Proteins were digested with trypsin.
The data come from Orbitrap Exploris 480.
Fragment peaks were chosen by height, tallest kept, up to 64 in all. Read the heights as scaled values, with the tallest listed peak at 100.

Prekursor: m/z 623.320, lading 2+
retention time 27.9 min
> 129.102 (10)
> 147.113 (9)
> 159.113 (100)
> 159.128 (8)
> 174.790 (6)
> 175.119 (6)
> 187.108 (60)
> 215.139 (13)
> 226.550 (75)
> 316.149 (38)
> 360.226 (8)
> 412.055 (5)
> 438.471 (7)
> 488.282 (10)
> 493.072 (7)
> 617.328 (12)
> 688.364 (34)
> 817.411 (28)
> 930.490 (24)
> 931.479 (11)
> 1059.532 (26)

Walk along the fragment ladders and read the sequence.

The neutral mass is 1244.625 Da for the 2+ precursor at m/z 623.320.

Starting from water plus a proton (19.018), the y series reads from the C-terminus:
y1 147.113: +128.095 = K
y3 360.226: +213.113 = possibly G + R, or N + V
y4 488.282: +128.056 = Q
y5 617.328: +129.046 = E
y6 688.364: +71.036 = A
y7 817.411: +129.047 = E
y8 930.490: +113.079 = L/I
y9 1059.532: +129.042 = E
What is left from the last y ion to MH+: 186.10 = possibly S + V

b series read N-terminus first; origin at a proton (1.007):
b2 187.108: +186.101 = possibly S + V
b3 316.149: +129.041 = E

Combined: {186.101}ELEAEQ{213.113}K. These steps give only the mass of each gap. L stands for leucine or isoleucine, which have the same mass.

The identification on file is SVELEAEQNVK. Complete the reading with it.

- SV: calculated 186.100, observed 186.101
- NV: calculated 213.111, observed 213.113
Its calculated mass is 1244.625 Da, and the precursor gives 1244.625.

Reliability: confident, 99%
Interpreted peaks:
159.11,a2
187.11,b2
316.15,b3
688.36,y6
817.41,y7
1059.53,y9
930.49,y8
617.33,y5
488.28,y4
129.10,y1-H2O
147.11,y1
360.23,y3